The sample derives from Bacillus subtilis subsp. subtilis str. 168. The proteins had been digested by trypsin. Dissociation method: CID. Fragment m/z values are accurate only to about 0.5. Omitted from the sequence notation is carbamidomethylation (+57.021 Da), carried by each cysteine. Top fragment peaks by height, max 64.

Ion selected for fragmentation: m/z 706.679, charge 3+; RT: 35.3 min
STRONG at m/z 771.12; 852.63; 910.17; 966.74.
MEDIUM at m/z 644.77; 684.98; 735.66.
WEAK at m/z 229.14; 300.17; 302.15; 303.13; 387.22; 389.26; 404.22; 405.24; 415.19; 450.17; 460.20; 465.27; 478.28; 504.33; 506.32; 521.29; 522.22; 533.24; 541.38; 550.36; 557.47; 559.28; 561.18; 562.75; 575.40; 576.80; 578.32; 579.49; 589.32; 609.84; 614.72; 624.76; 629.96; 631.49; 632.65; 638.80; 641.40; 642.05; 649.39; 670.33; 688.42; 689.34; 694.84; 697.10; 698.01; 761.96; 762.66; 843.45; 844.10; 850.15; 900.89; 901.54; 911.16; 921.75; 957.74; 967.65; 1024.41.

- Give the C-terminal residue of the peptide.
  Lysine [K].

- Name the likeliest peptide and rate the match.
  1. ADIDYATSEADTTYGKLGVK 99%

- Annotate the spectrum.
  y12^2 641.40
y13^2 684.98
y14^2 735.66
y15^2 771.12
y16^2 852.63
y17^2 910.17
y18^3 644.77
b4 415.19
b5 578.32
b6 649.39
y9 or y18^2 966.74
b5 13C 579.49

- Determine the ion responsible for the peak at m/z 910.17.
  It is y17^2 at m/z 910.17: the last 17 residues (DYATSEADTTYGKLGVK), charge 2+.

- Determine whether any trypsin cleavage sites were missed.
  The number of missed sites is 1: after K16.

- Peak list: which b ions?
  b4, b5 and b6.

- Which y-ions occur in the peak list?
  y12, y13, y14, y15, y16, y17 and y18.